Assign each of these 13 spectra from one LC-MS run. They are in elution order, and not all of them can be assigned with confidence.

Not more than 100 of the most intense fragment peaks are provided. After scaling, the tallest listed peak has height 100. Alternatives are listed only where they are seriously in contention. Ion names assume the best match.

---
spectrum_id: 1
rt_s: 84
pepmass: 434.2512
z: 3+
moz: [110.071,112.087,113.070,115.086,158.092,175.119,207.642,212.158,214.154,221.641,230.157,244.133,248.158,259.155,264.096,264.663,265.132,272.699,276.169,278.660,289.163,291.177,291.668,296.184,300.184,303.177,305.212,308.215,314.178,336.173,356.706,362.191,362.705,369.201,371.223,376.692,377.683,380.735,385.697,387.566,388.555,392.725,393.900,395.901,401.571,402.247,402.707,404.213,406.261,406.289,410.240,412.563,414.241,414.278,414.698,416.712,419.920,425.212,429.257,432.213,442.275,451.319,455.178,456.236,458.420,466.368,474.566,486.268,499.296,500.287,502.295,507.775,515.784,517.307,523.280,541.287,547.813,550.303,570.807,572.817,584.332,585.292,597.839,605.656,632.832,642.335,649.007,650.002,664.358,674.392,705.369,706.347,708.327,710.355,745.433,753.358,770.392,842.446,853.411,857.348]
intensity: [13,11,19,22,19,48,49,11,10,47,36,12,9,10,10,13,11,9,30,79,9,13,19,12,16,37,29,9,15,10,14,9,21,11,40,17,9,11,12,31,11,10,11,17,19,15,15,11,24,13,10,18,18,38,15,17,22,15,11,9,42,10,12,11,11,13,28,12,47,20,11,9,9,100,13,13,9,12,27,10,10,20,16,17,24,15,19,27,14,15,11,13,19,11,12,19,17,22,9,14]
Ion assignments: y4+ at 517.307, b2++ at 278.660, y1+ at 175.119, b1++ at 221.641, y4-H2O+ at 499.296, b1+ at 442.275, a1+ at 414.278, y2+ at 276.169, y7-NH3+ at 842.446, y4-NH3+ at 500.287, y1-NH3+ at 158.092, b3++ at 314.178, y5+ at 674.392, immonium H at 110.071, y6+ at 745.433, immonium R-NH3 at 112.087, b4++ at 392.725, y4++ at 259.155
Sequence: (+304.21)-HNAR(+0.98)QLTR
Certainty: very likely

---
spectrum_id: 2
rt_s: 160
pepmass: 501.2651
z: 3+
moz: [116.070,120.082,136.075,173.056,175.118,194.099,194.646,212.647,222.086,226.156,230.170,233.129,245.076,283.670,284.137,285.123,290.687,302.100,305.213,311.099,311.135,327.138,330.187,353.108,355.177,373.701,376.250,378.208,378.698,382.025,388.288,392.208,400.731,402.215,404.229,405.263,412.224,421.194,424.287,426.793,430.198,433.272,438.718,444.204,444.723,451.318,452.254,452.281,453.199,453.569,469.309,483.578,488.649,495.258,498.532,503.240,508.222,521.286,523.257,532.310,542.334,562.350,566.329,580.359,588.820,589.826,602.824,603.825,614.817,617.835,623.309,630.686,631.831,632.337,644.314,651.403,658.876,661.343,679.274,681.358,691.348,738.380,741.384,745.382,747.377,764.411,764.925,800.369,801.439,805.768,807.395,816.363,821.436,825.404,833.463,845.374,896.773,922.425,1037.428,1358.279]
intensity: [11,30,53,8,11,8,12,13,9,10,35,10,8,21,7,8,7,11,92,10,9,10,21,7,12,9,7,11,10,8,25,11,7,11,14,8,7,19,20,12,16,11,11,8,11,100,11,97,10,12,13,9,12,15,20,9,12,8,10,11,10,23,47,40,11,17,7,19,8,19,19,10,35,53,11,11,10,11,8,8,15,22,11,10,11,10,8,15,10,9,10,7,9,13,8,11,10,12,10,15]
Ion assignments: y1+ at 451.318, b1+ at 452.281, intact tag at 305.213, b2+ at 566.329, y2+ at 580.359, immonium F at 120.082, y2-H2O+ at 562.350, b4+ at 738.380, y3-H2O++ at 330.187, a1+ at 424.287, precursor-H2O+++ at 495.258, b5+ at 825.404, b6+ at 922.425, y5-H2O++ at 402.215, y4-NH3+ at 747.377, b5-H2O+ at 807.395, y4+ at 764.411, y4-H2O++ at 373.701, y5+ at 821.436, b3+ at 681.358, y2++ at 290.687
Sequence: (+304.21)-FNDGSD(-18.01)EK(+304.21)
Certainty: likely
Lower-ranked matches: (+304.21)-FNDGS(-18.01)DEK(+304.21), long shot
Positional isomers that this scan does not fully resolve.

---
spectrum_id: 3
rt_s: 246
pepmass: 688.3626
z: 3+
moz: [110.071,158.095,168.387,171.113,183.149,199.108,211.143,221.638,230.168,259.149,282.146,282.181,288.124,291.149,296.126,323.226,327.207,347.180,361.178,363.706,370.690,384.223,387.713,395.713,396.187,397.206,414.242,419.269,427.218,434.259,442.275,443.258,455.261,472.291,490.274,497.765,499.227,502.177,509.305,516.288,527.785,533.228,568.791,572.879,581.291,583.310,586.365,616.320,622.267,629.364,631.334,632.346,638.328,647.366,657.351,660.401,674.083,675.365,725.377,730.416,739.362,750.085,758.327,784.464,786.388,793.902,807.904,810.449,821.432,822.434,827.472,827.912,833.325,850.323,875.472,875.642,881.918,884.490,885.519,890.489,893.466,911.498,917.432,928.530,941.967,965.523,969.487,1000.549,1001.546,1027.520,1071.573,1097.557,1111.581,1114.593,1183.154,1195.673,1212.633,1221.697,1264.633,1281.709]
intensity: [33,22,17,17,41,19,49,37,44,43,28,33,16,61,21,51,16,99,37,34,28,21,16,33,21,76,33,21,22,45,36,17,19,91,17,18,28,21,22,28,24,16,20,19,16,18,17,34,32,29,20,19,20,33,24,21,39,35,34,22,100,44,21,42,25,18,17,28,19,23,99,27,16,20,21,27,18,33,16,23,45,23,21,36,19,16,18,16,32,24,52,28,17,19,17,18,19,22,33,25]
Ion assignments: b4+ at 739.362, y7+ at 827.472, y4+ at 472.291, internal PLAD at 397.206, b8-CH4SO+ at 1071.573, b1+ at 434.259, y8+ at 928.530, b4-CH4SO+ at 675.365, internal PLA at 282.181, y7++ at 414.242, y5+ at 629.364, y7-NH3+ at 810.449, y10-NH3+ at 1097.557, y8-NH3+ at 911.498, y6+ at 730.416, y1-NH3+ at 158.095, y4-NH3+ at 455.261, y10+ at 1114.593, b2+ at 581.291
Sequence: (+304.21)-EM(+15.99)GTPLADTPTR(+0.98)PVTR
Certainty: very likely

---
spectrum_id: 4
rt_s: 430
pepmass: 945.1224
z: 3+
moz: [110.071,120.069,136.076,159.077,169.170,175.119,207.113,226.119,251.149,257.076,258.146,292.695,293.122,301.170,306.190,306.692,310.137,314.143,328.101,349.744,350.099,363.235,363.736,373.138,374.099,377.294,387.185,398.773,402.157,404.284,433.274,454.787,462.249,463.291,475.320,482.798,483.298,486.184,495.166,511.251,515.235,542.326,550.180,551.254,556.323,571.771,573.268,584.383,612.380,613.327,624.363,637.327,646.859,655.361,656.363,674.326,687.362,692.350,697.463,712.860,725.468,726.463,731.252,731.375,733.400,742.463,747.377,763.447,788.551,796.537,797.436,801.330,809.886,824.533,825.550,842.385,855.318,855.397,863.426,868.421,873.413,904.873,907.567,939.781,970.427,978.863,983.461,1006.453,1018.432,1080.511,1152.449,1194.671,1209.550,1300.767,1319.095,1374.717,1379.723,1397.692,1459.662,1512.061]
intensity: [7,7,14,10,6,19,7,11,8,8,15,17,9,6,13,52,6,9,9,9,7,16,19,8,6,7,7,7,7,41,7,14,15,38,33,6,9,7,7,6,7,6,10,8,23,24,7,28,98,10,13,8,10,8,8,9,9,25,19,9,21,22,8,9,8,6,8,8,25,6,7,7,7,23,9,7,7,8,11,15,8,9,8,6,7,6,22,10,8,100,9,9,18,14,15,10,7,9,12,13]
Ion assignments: y10+ at 1080.511, b3+ at 612.380, b3++ at 306.692, b1+ at 404.284, b6++ at 463.291, b2+ at 475.320, a3+ at 584.383, y6+ at 692.350, b8++ at 556.323, b5+ at 824.533, y9+ at 983.461, b4+ at 725.468, y1+ at 175.119, b4++ M+1 at 363.736, a4+ at 697.463, y11+ at 1209.550, b4++ at 363.235, y4+ at 462.249, internal VTG at 258.146, immonium Y at 136.076, y13+ at 1459.662, internal PGA at 226.119, internal TG at 159.077, b10++ at 687.362, b7-H2O++ M+1 at 483.298, y6-H2O+ at 674.326, internal HI at 251.149, b6-H2O+ at 907.567, y7+ at 855.397, internal M(+15.99)DS at 350.099, immonium H at 110.071, internal VTGE at 387.185, b7-H2O++ at 482.798, a5+ at 796.537
Sequence: (+304.21)-VAHIVTGEM(+15.99)DSYEPGAYTEGVMR selected as M+1
Certainty: near certain

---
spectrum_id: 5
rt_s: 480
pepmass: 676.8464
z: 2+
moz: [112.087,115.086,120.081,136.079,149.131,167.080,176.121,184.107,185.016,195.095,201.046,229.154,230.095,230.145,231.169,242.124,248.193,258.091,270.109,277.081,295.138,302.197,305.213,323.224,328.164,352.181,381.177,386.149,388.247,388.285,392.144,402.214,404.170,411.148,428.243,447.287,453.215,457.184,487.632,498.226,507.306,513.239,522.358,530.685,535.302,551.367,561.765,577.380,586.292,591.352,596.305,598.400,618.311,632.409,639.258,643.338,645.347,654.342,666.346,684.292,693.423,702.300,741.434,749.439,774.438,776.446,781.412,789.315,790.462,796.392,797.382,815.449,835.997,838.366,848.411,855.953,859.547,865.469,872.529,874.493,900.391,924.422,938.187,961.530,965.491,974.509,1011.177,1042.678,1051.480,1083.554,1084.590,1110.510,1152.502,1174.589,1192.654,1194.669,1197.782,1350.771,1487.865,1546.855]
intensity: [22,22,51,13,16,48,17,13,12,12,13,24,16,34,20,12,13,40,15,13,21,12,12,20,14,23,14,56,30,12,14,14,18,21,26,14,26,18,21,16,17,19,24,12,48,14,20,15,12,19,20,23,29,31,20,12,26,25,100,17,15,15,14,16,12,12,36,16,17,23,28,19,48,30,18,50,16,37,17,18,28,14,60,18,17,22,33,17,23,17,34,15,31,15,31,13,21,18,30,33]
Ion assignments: b3+ at 666.346, b2+ at 535.302, b6+ at 1051.480, y2+ at 231.169, a2+ at 507.306, intact tag at 305.213
Sequence: (+304.21)-TEMPC(+57.02)QALV
Certainty: toss-up

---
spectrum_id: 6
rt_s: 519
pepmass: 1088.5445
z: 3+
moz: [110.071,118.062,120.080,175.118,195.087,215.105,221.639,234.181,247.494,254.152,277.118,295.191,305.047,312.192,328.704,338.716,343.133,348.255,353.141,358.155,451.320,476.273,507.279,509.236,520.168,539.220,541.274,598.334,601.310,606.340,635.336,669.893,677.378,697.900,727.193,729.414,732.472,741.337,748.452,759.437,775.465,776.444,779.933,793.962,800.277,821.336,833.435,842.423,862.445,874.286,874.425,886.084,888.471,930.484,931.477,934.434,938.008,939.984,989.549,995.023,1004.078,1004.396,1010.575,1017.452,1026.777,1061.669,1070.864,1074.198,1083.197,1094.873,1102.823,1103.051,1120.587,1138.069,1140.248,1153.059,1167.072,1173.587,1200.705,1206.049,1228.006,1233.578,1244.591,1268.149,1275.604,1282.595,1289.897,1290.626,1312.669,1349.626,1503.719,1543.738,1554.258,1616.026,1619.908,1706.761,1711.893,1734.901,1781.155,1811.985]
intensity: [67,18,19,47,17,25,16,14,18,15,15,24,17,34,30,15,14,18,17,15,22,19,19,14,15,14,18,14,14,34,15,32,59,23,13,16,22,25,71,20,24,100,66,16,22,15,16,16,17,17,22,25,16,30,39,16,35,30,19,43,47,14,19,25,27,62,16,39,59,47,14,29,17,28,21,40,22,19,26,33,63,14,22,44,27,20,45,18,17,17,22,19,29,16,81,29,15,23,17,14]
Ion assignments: b5+ at 776.444, a5+ at 748.452, immonium H at 110.071, b4+ at 677.378, y1+ at 175.118, b3+ at 606.340, b9+ at 1200.705, b11++ at 697.900, b19++ at 1167.072
Sequence: (+304.21)-SDVAVPLTLHGYSDLDSEEPGTGGAASRR selected as M+2
Certainty: very likely

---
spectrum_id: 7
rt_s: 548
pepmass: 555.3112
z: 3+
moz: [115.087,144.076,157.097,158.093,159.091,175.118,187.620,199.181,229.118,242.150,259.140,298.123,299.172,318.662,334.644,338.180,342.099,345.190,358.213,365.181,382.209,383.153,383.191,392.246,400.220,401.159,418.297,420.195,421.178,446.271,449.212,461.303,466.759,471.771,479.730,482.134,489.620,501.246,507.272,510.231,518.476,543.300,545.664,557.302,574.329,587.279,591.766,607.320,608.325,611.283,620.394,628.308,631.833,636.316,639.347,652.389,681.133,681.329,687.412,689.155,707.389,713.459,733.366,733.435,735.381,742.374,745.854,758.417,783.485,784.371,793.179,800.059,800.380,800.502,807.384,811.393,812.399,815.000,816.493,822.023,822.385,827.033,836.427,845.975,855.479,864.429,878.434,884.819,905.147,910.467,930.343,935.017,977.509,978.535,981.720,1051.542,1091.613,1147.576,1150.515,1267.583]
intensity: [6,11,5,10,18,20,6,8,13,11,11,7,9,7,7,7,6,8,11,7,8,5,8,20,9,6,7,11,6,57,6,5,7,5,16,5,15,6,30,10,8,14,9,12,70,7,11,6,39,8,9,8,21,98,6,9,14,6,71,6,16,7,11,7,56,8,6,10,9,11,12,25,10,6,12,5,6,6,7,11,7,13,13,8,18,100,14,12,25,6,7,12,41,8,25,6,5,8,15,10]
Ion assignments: b5+ at 864.429, b3+ at 636.316, y6+ at 687.412, y5+ at 574.329, y4+ at 446.271, b4+ at 735.381, b6+ at 977.509, a3+ at 608.325, b2+ at 507.272, b1+ at 392.246, y1+ at 175.118, a4+ at 707.389, a5+ at 836.427, internal EV at 229.118, y5-NH3+ at 557.302, y2-NH3+ at 259.140, internal IQ at 242.150, y1-NH3+ at 158.093, internal IQG at 299.172, internal QGLT at 400.220, y7+ at 800.502
Sequence: (+304.21)-SDEVEIIQGLTR
Certainty: near certain

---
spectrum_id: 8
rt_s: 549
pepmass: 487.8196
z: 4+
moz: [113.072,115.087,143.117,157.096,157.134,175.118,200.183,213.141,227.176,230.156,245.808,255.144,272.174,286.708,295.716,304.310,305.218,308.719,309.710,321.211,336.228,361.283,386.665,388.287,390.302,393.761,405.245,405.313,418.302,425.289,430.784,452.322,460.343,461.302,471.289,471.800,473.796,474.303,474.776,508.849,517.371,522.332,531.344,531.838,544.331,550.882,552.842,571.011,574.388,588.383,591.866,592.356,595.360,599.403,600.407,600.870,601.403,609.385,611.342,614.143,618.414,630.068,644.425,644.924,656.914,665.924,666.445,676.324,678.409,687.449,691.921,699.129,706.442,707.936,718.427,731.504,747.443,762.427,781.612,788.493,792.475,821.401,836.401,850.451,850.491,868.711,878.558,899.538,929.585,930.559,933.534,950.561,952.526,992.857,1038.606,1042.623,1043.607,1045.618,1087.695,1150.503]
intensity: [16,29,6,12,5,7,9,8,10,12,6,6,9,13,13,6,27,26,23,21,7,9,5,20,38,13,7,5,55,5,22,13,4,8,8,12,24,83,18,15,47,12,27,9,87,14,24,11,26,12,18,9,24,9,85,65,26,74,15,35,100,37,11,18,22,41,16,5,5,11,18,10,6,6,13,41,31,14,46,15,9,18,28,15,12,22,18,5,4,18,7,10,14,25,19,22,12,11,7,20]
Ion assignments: b3+ at 618.414, y7-NH3++ at 544.331, b3-H2O+ at 600.407, y6++ at 474.303, y8++ at 609.385, y8-NH3++ at 600.870, b1+ at 418.302, b2+ at 517.371, y9++ at 665.924, b4+ at 731.504, a1+ at 390.302, y7++ at 552.842, y9-H2O++ at 656.914, y5++ at 430.784, y6-NH3+ at 930.559, b11-H2O++ at 878.558, y4-NH3++ at 393.761, internal GV at 157.096, y3-NH3+ at 687.449, internal II at 227.176, y2+ at 272.174, internal IIR(+0.98)S at 471.289, y1+ at 175.118, y2-NH3+ at 255.144, y10-NH3++ at 707.936, y6-H2O+ at 929.585
Sequence: (+304.21)-LVTIIR(+0.98)SGVK(+304.21)PR
Certainty: very likely

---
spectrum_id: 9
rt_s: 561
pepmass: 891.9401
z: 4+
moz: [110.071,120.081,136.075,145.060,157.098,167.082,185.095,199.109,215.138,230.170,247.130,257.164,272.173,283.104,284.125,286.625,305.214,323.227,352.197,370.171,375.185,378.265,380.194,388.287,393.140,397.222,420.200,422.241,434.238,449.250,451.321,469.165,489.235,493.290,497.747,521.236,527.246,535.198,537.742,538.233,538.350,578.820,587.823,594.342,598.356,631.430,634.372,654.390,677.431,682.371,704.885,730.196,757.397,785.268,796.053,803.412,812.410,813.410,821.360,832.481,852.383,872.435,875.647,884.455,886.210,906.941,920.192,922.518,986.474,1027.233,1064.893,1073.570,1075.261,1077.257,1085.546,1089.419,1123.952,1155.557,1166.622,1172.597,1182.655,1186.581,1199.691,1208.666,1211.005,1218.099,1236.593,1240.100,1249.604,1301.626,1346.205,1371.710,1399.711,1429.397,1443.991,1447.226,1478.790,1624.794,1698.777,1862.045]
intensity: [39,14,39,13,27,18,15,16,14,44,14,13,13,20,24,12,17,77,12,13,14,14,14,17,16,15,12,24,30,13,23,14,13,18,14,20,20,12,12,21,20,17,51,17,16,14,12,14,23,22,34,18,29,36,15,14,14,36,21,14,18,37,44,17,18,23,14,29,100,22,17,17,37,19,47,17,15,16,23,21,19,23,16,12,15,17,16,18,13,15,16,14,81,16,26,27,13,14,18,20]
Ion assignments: b6+ at 986.474, b7+ at 1085.546, immonium Y at 136.075, b5+ at 872.435, y4+ at 813.410, b4+ at 757.397, internal PGE at 284.125, y1+ at 451.321, y8+ at 1186.581, y2+ at 538.350, y22++ at 1240.100, b2+ at 493.290, b3+ at 594.342, y5+ at 884.455, intact tag at 305.214, internal YDN at 393.140, y6-H2O++ at 497.747, a1+ at 378.265
Sequence: (+304.21)-TSTYDNVPSLPGSPGEEASALSSQAC(+57.02)DSK(+304.21) selected as M+1
Certainty: very likely

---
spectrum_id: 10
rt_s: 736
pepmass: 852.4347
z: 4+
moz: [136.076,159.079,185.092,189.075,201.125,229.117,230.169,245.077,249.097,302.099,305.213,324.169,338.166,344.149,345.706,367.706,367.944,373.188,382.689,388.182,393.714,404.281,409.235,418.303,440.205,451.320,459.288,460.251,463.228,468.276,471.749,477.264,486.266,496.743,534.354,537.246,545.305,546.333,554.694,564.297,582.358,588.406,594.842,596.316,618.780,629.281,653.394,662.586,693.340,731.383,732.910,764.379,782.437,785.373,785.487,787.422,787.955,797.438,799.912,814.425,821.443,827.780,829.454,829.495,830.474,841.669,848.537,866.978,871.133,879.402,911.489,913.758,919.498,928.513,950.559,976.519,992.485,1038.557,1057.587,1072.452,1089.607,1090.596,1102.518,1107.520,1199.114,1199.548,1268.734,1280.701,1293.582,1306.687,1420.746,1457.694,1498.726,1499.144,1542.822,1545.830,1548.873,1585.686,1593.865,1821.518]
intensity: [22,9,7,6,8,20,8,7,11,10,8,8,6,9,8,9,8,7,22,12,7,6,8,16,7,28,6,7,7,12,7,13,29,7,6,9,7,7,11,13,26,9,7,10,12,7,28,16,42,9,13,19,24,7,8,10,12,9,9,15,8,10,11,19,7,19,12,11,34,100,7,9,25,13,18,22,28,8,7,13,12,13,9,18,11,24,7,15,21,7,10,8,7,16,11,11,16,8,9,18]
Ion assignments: b6+ at 879.402, b4+ at 693.340, y1+ at 451.320, b7+ at 992.485, y3+ at 653.394, y2+ at 582.358, y5+ at 919.498, y4+ at 782.437, y6+ at 976.519, immonium Y at 136.076, b10+ at 1293.582, b5+ at 764.379, b8+ at 1107.520, b2+ at 477.264, b3+ at 564.297, y10++ at 732.910, y7+ at 1089.607, internal DEG at 302.099, intact tag at 305.213, y7++ at 545.305, y5++ at 460.251, y8++ at 594.842
Sequence: (+304.21)-N(+0.98)GSEADIDEGLYSRQLYVLGHEAMK(+304.21) selected as M+2
Certainty: very likely

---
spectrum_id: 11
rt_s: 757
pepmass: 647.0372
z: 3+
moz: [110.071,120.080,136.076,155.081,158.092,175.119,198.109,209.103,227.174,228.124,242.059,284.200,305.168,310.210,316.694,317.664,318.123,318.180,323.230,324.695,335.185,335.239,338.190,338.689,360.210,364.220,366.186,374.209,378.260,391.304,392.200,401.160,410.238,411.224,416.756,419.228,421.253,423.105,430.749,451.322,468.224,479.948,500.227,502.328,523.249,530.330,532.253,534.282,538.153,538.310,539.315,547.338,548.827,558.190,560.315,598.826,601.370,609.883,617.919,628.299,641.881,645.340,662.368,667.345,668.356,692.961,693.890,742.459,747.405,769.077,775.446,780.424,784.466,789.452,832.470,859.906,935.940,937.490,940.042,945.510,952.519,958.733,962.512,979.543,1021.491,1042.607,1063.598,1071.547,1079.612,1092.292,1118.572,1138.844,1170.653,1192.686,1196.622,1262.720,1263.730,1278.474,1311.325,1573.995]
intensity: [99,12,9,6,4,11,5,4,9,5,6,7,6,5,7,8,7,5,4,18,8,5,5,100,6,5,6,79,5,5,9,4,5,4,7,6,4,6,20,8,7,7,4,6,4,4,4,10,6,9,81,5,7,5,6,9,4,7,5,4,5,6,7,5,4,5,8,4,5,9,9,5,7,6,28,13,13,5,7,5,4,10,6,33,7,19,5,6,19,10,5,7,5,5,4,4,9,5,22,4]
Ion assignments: b3++ at 338.689, immonium H at 110.071, b2+ at 539.315, b4++ at 374.209, y8+ at 979.543, y7+ at 832.470, b5++ at 430.749, immonium F at 120.080, y1+ at 175.119, y6+ at 775.446, immonium Y at 136.076, y11+ M+1 at 1263.730, internal IL at 227.174, y2-NH3+ at 318.123, y5+ at 662.368, y5-NH3+ at 645.340, y8-NH3+ at 962.512, internal FGI at 318.180, b4+ at 747.405, internal HALV at 421.253, internal AH at 209.103, y11+ at 1262.720, y1-NH3+ at 158.092, y4-NH3+ at 532.253
Sequence: (+304.21)-YAHALVFGILLTC(+57.02)R selected as M+1
Certainty: near certain

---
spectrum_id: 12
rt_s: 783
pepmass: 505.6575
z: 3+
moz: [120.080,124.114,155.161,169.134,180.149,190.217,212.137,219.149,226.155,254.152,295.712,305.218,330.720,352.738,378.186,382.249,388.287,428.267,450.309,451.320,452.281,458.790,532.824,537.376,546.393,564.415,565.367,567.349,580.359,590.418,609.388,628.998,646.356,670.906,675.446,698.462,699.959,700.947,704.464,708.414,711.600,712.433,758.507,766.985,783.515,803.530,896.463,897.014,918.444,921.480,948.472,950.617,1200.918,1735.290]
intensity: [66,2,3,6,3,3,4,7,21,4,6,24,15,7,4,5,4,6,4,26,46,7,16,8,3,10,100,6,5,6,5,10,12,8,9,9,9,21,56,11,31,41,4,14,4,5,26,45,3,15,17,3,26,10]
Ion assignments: b2+ at 565.367, immonium F at 120.080, y4+ at 704.464, b1+ at 452.281, b3+ at 712.433, y1+ at 451.320, y2+ at 564.415, a2+ at 537.376, y4++ at 352.738, y5+ at 803.530, internal GT(-18.01)L at 254.152, y2-H2O+ at 546.393, y6+ at 950.617
Sequence: (+304.21)-FIFVGT(-18.01)LK(+304.21)
Certainty: very likely

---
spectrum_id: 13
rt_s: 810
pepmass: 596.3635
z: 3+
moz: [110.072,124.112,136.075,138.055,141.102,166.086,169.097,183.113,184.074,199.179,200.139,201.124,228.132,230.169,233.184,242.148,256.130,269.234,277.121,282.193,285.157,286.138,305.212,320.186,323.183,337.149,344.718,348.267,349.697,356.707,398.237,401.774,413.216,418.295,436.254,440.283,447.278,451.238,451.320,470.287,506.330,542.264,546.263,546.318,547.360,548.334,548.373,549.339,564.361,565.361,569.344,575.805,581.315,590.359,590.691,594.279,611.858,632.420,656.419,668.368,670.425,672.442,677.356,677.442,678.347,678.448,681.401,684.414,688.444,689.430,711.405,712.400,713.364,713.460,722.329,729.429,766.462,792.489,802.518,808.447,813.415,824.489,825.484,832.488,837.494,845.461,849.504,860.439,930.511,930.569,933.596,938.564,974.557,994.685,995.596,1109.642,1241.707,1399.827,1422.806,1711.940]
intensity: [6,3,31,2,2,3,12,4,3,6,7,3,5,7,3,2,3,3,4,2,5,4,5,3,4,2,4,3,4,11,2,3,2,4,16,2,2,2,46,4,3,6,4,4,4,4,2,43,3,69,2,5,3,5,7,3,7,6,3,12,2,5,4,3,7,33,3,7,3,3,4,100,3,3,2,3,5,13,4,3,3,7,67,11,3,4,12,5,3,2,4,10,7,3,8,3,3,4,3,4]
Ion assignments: b3+ at 712.400, y2+ at 565.361, b4+ at 825.484, y1+ at 451.320, b2+ at 549.339, y3+ at 678.448, immonium Y at 136.075, b1+ at 436.254, y4+ at 792.489, y5+ at 849.504, y5-NH3+ at 832.488, b5+ at 938.564, b6+ at 995.596, internal NI-CO at 200.139, a3+ at 684.414, precursor-NH3+++ at 590.691, intact tag at 305.212, internal LGN at 285.157, precursor-H2O+++ at 590.359, internal NI at 228.132, y2-NH3+ at 548.334, b7+ at 1109.642, internal LLGN at 398.237
Sequence: (+304.21)-MLYLLGNINK(+304.21)
Certainty: near certain

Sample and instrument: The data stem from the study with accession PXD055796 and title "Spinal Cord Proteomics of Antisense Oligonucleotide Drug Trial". Sampled organism(s): Homo sapiens. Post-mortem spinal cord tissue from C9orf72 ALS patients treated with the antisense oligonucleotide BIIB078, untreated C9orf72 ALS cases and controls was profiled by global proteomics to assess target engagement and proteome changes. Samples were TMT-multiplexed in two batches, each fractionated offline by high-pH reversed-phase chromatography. Sample conditions: run type: fraction series; material: spinal cord tissue; extract: high-pH reversed-phase peptide fraction; fraction: 60. The proteins underwent trypsin digestion. Instrument = Orbitrap Astral; fragmentation = HCD.